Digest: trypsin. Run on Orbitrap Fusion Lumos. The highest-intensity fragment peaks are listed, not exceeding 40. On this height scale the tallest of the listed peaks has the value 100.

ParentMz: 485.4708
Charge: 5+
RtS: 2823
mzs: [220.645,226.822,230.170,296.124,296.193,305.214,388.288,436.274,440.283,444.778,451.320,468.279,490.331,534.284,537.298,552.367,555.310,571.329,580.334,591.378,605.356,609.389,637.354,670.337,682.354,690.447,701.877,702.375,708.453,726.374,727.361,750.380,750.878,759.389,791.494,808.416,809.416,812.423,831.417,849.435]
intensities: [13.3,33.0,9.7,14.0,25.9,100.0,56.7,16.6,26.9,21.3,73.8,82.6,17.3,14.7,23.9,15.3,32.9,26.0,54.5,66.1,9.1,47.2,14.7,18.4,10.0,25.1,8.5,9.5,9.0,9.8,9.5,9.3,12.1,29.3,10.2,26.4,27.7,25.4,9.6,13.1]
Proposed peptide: [+304.2071]-YSN[+0.9840]GK[+304.2071]NEDPTVGTK[+304.2071] 0.98
Modifications: a TMTpro tag on the N-terminus, deamidation on N3, a TMTpro tag on K5 and a TMTpro tag on K14
Calculated mass: 2422.3162 Da
Precursor error: +0.6 ppm
Matched intensity: 75%
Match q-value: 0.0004
Neutral mass: 2422.318 Da
Residues the ladder does not order: P9-T10
Annotated peaks:
y3-H2O 2+	296.193
intact tag	305.214
a1	440.283
y6-H2O 2+	444.778
y1	451.320
b1	468.279
internal GK[+304.2071]	490.331
b2-H2O	537.298
y2	552.367
b2	555.310
b5-H2O 2+	571.329
b5 2+	580.334
y3-H2O	591.378
internal N[+0.9840]GK[+304.2071]	605.356
y3	609.389
b6 2+	637.354
b3	670.337
y4-H2O	690.447
b7 2+	701.877
b7 2+ iso1	702.375
y4	708.453
b4	727.361
b8-H2O 2+	750.380
b8-NH3 2+	750.878
b8 2+	759.389
y5-H2O	791.494
b10-H2O 2+	849.435